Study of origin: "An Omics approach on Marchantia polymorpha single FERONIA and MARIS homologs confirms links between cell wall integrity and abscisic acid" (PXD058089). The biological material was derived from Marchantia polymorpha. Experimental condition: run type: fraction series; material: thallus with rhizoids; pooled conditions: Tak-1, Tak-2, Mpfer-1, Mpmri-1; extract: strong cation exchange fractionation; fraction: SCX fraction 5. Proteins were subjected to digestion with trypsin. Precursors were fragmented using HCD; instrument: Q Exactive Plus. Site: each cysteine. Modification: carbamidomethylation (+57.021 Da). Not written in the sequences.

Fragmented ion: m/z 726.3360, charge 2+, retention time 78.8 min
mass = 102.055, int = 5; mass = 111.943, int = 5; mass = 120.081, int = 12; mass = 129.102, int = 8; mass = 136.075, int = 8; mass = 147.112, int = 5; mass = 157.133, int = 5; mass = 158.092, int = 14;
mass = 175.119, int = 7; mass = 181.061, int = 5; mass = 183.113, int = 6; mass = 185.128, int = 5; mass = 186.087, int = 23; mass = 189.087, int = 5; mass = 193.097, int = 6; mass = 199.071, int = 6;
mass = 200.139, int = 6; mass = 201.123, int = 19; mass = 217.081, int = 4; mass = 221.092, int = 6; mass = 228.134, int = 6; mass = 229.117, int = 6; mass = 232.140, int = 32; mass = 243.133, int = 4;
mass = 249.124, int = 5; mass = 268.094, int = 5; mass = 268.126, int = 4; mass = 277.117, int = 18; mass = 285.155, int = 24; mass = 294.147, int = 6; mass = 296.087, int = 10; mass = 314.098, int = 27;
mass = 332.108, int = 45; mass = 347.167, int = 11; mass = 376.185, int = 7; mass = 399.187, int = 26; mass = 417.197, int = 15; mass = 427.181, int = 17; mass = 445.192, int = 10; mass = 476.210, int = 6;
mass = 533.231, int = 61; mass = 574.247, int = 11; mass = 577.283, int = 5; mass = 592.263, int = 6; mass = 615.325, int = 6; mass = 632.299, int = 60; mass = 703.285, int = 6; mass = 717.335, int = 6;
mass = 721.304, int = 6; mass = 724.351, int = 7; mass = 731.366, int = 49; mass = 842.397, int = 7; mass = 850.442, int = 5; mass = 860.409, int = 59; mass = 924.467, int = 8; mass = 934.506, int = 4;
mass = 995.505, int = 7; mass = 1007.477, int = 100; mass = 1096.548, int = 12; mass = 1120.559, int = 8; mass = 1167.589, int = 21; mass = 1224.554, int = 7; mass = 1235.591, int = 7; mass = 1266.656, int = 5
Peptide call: ESDIFEVVGEDGR
Confidence in the match: 99%
PTMs: none
Matched intensity: 71%
Backbone bonds with an ion: 11 of 12
Neutral mass: 1450.657 Da
Residues the ladder does not order: E1-S2
Peak identities: 102.055 (a(1)), 120.081 (imm(F)), 158.092 (y(1)-NH3), 175.119 (y(1)), 189.087 (a(2)), 199.071 (b(2)-H2O), 201.123 (DI-CO internal), 217.081 (b(2)), 229.117 (DI internal), 232.140 (y(2)), 249.124 (FE-CO internal), 277.117 (FE internal), 314.098 (b(3)-H2O), 332.108 (b(3)), 347.167 (y(3)), 376.185 (DIF internal), 417.197 (a(4)), 427.181 (b(4)-H2O), 445.192 (b(4)), 476.210 (y(4)), 533.231 (y(5)), 574.247 (b(5)-H2O), 592.263 (b(5)), 632.299 (y(6)), 717.335 (parent-H2O 2+), 721.304 (b(6)), 731.366 (y(7)), 842.397 (y(8)-H2O), 860.409 (y(8)), 1007.477 (y(9)), 1120.559 (y(10)), 1235.591 (y(11))